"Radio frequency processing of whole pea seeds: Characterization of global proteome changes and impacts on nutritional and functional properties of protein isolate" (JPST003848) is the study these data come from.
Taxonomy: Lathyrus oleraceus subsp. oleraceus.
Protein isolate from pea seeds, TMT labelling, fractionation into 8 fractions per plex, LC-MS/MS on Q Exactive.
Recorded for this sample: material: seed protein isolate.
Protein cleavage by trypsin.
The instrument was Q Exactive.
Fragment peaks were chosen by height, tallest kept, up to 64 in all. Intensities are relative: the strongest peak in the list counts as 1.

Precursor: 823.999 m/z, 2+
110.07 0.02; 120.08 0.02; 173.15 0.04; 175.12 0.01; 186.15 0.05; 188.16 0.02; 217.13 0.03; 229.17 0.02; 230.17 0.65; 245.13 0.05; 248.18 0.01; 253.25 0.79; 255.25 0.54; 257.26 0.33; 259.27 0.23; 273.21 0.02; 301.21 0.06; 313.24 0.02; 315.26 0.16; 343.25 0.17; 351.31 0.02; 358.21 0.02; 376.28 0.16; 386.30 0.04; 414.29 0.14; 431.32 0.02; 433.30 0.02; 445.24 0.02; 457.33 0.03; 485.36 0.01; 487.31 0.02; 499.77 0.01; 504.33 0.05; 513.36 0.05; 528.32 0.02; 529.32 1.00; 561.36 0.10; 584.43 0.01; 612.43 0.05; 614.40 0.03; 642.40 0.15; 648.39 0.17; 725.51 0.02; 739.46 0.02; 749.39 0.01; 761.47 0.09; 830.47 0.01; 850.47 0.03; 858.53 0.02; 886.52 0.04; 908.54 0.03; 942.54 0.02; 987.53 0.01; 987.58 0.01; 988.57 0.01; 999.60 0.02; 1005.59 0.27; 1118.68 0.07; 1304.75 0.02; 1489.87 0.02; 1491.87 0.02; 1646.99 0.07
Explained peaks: 120.08 imm F | 217.13 int(PF-28) | 230.17 whole tag | 245.13 int(PF) | 315.26 a_1 | 343.25 b_1 | 358.21 int(IPF) | 376.28 y_1 | 386.30 a_2 | 414.29 b_2 | 445.24 int(PFLS) | 487.31 y_2-17 | 504.33 y_2 | 529.32 b_3 | 561.36 y_3 | 614.40 a_4 | 642.40 b_4 | 648.39 y_4 | 739.46 b_5 | 761.47 y_5 | 858.53 a_6 | 886.52 b_6 | 908.54 y_6 | 987.58 y_7-18 | 988.57 y_7-17 | 999.60 b_7 | 1005.59 y_7 | 1118.68 y_8 | 1304.75 y_10 | 1646.99 precursor
Rank 1: [+229.1629]-IADIPFLSGQK[+229.1629]
P(correct): 99%
Other candidates: none
PTMs: a TMT 6/10/11-plex tag on the N-terminus and a TMT 6/10/11-plex tag on K11 | Calculated monoisotopic mass: 1645.9809 Da | Intensity explained: 59% | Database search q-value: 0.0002 | Protein match: Calnexin homolog (KIW84_051818, A0A9D4WNC7) | Species: Pisum sativum